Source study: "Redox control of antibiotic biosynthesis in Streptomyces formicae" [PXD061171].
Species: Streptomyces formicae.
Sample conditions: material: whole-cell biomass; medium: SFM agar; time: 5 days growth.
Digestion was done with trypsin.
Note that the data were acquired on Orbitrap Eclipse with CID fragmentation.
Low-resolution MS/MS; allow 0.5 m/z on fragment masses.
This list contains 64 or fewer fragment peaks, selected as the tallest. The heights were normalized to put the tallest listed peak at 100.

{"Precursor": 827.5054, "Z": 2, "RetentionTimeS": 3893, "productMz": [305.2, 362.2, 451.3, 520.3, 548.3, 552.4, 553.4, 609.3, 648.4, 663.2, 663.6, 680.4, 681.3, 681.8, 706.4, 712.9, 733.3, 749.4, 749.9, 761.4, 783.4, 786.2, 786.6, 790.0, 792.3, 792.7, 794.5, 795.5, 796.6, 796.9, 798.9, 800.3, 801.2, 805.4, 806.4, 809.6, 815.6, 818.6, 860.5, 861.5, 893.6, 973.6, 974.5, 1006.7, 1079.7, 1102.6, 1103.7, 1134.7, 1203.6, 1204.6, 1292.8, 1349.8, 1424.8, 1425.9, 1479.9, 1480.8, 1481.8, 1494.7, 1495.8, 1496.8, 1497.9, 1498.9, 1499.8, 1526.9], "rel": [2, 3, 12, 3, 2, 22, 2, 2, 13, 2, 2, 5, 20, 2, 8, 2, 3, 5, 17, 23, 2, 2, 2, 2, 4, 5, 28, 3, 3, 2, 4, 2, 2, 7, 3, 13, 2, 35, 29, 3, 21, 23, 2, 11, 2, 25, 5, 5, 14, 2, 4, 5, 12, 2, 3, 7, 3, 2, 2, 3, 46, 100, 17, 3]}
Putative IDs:
1) (+304.21)-GGTQIVLETK(+304.21): 99%
Modified residues: a TMTpro tag on the N-terminus and a TMTpro tag on K10
Chemical formula: C61[13C]14H130N14[15N]4O22
Precursor mass error: +0.3 ppm
Bond coverage: 8 of 9
Species: Streptomyces formicae
Order not shown by the fragments: G2-T3
Fragment assignments:
* 451.3 = y1
* 552.4 = y2
* 681.3 = y3
* 794.5 = y4
* 893.6 = y5
* 1006.7 = y6
* 1134.7 = y7
* 1292.8 = y9
* 362.2 = b1
* 520.3 = b3
* 648.4 = b4
* 761.4 = b5
* 860.5 = b6
* 973.6 = b7
* 1102.6 = b8
* 1203.6 = b9
* 818.6 = p-H2O^2
* 553.4 = y2 M+1
* 795.5 = y4 M+1
* 861.5 = b6 M+1
* 974.5 = b7 M+1
* 1103.7 = b8 M+1
* 1204.6 = b9 M+1